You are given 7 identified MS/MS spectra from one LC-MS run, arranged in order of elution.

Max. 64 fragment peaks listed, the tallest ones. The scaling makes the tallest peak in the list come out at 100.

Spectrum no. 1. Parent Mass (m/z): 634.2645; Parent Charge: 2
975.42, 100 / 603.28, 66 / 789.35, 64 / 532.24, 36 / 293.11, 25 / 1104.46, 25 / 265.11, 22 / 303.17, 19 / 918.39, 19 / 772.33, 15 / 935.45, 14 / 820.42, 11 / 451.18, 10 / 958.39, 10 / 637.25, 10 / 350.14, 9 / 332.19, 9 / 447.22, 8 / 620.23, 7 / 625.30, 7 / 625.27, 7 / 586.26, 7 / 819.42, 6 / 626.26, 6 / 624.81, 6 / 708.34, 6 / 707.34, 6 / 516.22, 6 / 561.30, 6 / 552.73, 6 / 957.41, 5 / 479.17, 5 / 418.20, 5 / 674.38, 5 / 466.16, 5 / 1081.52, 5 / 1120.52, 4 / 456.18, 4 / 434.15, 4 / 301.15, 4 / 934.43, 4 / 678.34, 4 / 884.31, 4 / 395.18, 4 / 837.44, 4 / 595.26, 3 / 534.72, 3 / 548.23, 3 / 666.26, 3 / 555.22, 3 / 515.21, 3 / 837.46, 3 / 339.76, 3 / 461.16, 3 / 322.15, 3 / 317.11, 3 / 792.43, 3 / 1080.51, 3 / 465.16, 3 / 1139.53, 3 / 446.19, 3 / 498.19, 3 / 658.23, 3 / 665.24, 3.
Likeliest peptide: YEGEWANDQR (very strong)
Mods: none
Elemental formula: C54H74N16O20
Monoisotopic mass: 1266.5265 Da
Neutral mass: 1266.514 Da
Order taken from the database: Q9-R10
Assignments: a2 = 265.11; b2 = 293.11; y2 = 303.17; y6++ = 395.18; y3 = 418.20; a4 = 451.18; b4-H2O = 461.16; b4 = 479.17; y4-NH3 = 515.21; y4 = 532.24; y9++ = 552.73; y5-NH3 = 586.26; y5 = 603.28; a5 = 637.25; b5 = 665.24; y6-NH3 = 772.33; y6 = 789.35; y7 = 918.39; y8-H2O = 957.41; y8-NH3 = 958.39; y8 = 975.42; y9 = 1104.46

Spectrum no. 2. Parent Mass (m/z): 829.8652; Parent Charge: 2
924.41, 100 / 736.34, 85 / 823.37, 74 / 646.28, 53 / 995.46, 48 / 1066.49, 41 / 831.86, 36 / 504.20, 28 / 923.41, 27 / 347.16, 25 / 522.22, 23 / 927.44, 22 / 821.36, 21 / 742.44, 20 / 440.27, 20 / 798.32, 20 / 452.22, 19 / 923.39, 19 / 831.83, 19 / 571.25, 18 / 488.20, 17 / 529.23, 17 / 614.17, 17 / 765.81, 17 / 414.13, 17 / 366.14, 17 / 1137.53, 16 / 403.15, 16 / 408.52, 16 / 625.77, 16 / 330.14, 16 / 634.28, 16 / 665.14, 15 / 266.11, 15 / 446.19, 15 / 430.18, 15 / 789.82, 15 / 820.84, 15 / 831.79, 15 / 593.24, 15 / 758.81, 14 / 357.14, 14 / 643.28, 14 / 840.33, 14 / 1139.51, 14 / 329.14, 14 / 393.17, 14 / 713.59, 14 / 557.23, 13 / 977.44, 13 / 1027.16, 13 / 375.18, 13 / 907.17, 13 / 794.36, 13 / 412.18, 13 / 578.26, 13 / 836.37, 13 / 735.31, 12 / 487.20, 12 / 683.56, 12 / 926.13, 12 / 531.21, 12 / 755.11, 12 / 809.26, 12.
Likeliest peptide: GTSFEAAATSGGTASSEK (strong)
Mods: none
Elemental formula: C67H107N19O30
Monoisotopic mass: 1657.7431 Da
Neutral mass: 1657.716 Da
Order taken from the database: G1-F4, G11-K18
Assignments: b4 = 393.17; b5-H2O = 504.20; b5 = 522.22; b6 = 593.24; b7-H2O = 646.28; y8 = 736.34; prec-NH3++ = 821.36; y9 = 823.37; b9 = 836.37; b10 = 923.41; y10 = 924.41; y11-H2O = 977.44; y11 = 995.46; y12 = 1066.49; y13 = 1137.53

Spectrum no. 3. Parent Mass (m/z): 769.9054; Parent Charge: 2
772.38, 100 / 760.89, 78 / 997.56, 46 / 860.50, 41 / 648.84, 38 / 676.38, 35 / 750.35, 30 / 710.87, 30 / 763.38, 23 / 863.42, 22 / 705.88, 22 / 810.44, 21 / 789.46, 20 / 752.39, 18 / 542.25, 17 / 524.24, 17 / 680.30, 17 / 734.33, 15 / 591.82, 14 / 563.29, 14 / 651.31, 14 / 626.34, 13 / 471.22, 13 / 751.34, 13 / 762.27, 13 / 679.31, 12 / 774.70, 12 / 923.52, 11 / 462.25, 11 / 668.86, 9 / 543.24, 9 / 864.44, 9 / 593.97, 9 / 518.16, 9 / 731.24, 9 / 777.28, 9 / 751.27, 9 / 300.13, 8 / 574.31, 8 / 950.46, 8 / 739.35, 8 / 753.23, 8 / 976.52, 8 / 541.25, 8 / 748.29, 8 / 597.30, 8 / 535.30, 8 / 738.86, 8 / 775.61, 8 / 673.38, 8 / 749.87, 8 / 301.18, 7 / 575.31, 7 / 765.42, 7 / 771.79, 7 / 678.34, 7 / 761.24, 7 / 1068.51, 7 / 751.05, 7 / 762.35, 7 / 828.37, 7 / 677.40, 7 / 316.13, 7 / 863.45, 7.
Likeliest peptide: EINNAHAILTDISK (very strong)
Mods: none
Elemental formula: C66H111N19O23
Monoisotopic mass: 1537.8100 Da
Neutral mass: 1537.796 Da
Order taken from the database: E1-I2, D11-K14
Assignments: internal-NNA = 300.13; y4 = 462.25; b4 = 471.22; b5-H2O = 524.24; b5 = 542.25; y5 = 563.29; y11++ = 591.82; y12++ = 648.84; y6 = 676.38; b6 = 679.31; b7 = 750.35; prec-H2O++ = 760.89; y7 = 789.46; y8 = 860.50; b8 = 863.45; b9 = 976.52; y9 = 997.56

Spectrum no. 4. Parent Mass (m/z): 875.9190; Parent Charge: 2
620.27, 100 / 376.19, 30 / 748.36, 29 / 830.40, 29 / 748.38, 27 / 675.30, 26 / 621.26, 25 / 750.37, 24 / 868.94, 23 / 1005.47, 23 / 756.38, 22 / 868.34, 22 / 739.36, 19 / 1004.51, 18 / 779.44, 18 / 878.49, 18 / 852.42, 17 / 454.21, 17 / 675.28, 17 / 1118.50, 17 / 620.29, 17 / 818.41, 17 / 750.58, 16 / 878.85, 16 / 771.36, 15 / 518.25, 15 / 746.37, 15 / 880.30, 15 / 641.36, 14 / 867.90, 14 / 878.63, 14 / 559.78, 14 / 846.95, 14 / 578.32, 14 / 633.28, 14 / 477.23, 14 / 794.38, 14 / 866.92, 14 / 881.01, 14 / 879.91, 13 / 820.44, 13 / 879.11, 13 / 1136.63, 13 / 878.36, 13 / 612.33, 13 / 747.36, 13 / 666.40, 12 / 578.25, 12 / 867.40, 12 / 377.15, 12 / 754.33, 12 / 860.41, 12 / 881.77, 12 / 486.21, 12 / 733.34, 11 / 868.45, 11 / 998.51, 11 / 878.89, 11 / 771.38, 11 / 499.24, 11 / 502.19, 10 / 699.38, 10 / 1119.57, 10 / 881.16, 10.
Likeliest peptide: DFLEQLQEKPC(cam)STR (strong)
Mods: carbamidomethylation on C11
Elemental formula: C74H119N21O26S
Monoisotopic mass: 1749.8356 Da
Neutral mass: 1749.823 Da
Order taken from the database: F2-L3, E4-Q5, Q7-E8, P10-R14
Assignments: b3 = 376.19; y9++ = 559.78; y5 = 620.29; b5 = 633.28; b6 = 746.37; y6 = 748.38; y13++ = 818.41; prec-H2O++ = 866.92; prec-NH3++ = 867.40; prec-NH3++ M+1 = 867.90; y8 = 1005.47

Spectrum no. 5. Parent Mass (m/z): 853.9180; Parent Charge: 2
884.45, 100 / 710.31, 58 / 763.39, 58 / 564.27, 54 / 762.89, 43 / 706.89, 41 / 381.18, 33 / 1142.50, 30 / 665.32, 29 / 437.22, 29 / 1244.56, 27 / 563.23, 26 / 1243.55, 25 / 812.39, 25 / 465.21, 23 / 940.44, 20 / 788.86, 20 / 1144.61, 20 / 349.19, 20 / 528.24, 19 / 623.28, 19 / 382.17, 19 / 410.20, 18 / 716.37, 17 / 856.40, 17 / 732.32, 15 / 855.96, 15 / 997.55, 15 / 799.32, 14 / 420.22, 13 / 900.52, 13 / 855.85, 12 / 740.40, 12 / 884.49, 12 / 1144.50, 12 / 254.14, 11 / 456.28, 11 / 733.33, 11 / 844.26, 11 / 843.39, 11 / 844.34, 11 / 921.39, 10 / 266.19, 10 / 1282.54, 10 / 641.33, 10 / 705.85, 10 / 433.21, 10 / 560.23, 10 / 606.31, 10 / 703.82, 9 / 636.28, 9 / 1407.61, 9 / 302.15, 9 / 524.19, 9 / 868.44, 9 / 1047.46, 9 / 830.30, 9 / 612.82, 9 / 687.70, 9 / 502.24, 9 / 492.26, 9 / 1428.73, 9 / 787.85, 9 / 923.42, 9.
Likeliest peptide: (pyro)-QAPPADFIPAHVAFDK (strong)
Mods: cyclisation to pyroglutamate on the N-terminus
Elemental formula: C81H115N19O22
Monoisotopic mass: 1705.8464 Da
Neutral mass: 1705.821 Da
Order taken from the database: Q1-A2, P3-D6, P9-A10, H11-K16
Assignments: internal-PPAD = 381.18; internal-PPADF = 528.24; b6 = 563.23; internal-PPADFI = 641.33; y13-NH3++ = 705.85; b7 = 710.31; y6 = 716.37; y14++ = 762.89; y14++ M+1 = 763.39; y8 = 884.45; y9 = 997.55; y10 = 1144.61

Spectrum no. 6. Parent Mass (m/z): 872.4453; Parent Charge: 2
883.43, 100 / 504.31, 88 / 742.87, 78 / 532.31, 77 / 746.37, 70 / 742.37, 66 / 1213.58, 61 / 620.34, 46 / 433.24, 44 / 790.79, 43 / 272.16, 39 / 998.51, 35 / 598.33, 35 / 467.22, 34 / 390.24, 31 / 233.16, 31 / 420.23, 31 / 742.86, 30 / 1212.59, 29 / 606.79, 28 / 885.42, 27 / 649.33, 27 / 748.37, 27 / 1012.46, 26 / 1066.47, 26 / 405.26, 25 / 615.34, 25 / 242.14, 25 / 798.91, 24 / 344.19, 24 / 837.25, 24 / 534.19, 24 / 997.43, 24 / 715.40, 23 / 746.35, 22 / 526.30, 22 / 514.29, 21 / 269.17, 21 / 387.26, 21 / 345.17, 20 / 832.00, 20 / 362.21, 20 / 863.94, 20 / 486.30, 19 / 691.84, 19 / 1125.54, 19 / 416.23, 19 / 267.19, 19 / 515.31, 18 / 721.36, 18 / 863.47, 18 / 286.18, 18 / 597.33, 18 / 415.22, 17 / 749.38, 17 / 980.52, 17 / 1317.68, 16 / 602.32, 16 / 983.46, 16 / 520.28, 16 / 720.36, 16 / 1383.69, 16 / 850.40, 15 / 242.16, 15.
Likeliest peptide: FLTAVSLEHPEMLEK (very strong)
Mods: none
Elemental formula: C79H126N18O24S
Monoisotopic mass: 1742.8913 Da
Neutral mass: 1742.876 Da
Order taken from the database: M12-K15
Assignments: a2 = 233.16; internal-TAV = 272.16; internal-LTA = 286.18; b3-H2O = 344.19; b3 = 362.21; b4-H2O = 415.22; b4 = 433.24; internal-SLEH = 467.22; a5 = 504.31; b5-H2O = 514.29; y4 = 520.28; b5 = 532.31; y10++ = 606.79; y5 = 649.33; y12++ = 691.84; y13++ = 742.37; y13++ M+1 = 742.87; y6 = 746.37; y14++ = 798.91; prec-NH3++ = 863.94; y7 = 883.43; b9-H2O = 980.52; b9 = 998.51; y8 = 1012.46; y9 = 1125.54; y10 = 1212.59

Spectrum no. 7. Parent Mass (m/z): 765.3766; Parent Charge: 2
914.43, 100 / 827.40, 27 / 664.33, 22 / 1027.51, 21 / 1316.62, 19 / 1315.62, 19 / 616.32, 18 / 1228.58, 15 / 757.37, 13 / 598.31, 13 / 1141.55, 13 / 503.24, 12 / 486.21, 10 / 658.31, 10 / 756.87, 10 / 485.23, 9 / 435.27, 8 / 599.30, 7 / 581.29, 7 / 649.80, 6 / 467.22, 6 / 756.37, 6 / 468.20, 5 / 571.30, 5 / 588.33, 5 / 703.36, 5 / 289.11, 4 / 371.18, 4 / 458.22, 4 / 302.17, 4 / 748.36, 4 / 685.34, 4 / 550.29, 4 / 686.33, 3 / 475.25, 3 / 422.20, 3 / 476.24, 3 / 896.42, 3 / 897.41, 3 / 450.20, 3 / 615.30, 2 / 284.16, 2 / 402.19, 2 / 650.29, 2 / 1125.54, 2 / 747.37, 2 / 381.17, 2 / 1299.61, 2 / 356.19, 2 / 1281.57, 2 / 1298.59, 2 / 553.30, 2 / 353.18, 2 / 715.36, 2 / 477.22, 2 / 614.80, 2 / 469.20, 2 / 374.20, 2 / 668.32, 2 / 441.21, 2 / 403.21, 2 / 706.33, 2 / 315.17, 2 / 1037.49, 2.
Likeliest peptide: TLSSNISYNDFLR (very strong)
Mods: none
Elemental formula: C67H104N18O23
Monoisotopic mass: 1528.7522 Da
Neutral mass: 1528.739 Da
Order taken from the database: T1-L2, F11-R13
Assignments: b3-H2O = 284.16; internal-SSN = 289.11; b3 = 302.17; b4-H2O = 371.18; internal-LSSN = 402.19; y3 = 435.27; a5 = 475.25; b5-H2O = 485.23; b5-NH3 = 486.21; b5 = 503.24; y4 = 550.29; a6 = 588.33; b6-H2O = 598.31; b6-NH3 = 599.30; y10++ = 614.80; b6 = 616.32; y11-NH3++ = 649.80; y11++ = 658.31; y5 = 664.33; b7-H2O = 685.34; b7-NH3 = 686.33; b7 = 703.36; y12-NH3++ = 706.33; prec-H2O++ = 756.37; prec-NH3++ = 756.87; prec-NH3++ M+1 = 757.37; y6 = 827.40; y7-H2O = 896.42; y7-NH3 = 897.41; y7 = 914.43; y8 = 1027.51; y9 = 1141.55; y10 = 1228.58; y11-NH3 = 1298.59; y11 = 1315.62; y11 M+1 = 1316.62

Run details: Conditions of this sample: organism: Macaca fascicularis; material: sperm. Protein cleavage by trypsin. Run on timsTOF Pro.